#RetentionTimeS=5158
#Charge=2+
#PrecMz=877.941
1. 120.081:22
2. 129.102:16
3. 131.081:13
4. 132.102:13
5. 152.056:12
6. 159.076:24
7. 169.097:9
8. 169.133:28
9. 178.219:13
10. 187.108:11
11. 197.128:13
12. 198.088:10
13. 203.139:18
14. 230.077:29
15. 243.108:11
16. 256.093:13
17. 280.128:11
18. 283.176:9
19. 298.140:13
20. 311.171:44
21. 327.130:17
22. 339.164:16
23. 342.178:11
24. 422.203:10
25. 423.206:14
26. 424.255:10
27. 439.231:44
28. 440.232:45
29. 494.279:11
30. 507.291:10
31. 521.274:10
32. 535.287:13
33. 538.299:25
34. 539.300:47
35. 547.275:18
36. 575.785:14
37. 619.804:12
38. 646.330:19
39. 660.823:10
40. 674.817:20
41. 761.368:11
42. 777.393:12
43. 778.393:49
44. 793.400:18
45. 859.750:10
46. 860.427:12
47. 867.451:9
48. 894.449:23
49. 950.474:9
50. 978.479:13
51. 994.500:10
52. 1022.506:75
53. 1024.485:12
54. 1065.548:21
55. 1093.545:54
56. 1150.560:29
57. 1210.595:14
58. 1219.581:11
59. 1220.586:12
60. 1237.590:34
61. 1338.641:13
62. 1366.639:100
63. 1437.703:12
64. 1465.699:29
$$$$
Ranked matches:
1. DNIFRFTQAGSEVSAL, probability 99%
Elemental formula: C77H119N21O26 | Intensity explained: 48% | Backbone bonds with an ion: 12 of 15 | Species: Homo sapiens
Fragment matches: immonium F (120.08), internal SA-CO (131.08), y1+ (132.10), internal SA (159.08), internal VS-H2O (169.10), internal VS (187.11), y2+ (203.14), b2+ (230.08), b9++ (547.28), b10++ (575.79), b5+ (646.33), b12-H2O++ (674.82), b6+ (793.40), b7+ (894.45), b8+ (1022.51), a9+ (1065.55), b9+ (1093.55), b10+ (1150.56), b11-H2O+ (1219.58), b11-H2O+ 13C (1220.59), b11+ (1237.59), a12+ (1338.64), b12+ (1366.64), b13+ (1465.70)

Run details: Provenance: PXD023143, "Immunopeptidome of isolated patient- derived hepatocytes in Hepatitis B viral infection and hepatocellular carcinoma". Species of origin: Homo sapiens. Experimental condition: extract: HLA-I bound peptides (immunoprecipitation). The workflow contained no protease digestion step. Run on Orbitrap Fusion Lumos, fragmented with HCD.